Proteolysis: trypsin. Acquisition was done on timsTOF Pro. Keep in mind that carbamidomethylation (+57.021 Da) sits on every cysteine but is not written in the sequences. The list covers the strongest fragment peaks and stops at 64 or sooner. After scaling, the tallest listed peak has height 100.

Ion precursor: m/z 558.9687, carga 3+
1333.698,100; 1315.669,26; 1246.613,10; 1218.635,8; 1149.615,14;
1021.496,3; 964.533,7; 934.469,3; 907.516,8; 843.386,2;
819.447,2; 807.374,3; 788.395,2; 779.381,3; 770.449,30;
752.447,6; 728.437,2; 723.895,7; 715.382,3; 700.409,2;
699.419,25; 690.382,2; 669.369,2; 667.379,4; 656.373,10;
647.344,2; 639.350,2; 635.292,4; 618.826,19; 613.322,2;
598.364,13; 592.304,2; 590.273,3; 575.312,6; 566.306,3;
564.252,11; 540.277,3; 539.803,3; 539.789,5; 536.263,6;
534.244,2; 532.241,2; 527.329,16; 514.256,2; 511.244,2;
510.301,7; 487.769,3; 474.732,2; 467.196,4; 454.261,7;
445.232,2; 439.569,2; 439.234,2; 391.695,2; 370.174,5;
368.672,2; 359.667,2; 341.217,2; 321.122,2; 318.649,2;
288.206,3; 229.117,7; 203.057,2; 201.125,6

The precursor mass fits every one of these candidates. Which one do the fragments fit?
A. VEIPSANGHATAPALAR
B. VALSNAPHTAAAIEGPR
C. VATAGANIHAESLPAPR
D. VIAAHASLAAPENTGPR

Result: A, VEIPSANGHATAPALAR. Totals of matched b and y ions: 15 for A, 0 for B, 0 for C and 2 for D.

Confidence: 0.99
Matched peaks: y14 at 1333.698, y8 at 770.449, y14-H2O at 1315.669, y7 at 699.419, y13^2 at 618.826, y5 at 527.329, y12 at 1149.615, y6 at 598.364, int PSANGH at 564.252, y9 at 907.516, y13-H2O at 1218.635, y5-NH3 at 510.301, b2 at 229.117, y10 at 964.533, y9^2 at 454.261, y15^2 at 723.895, a2 at 201.125, y12^2 at 575.312, y8-H2O at 752.447, int PSAN at 370.174, y11^2 at 539.789, b15^2 at 715.382, y12-H2O^2 at 566.306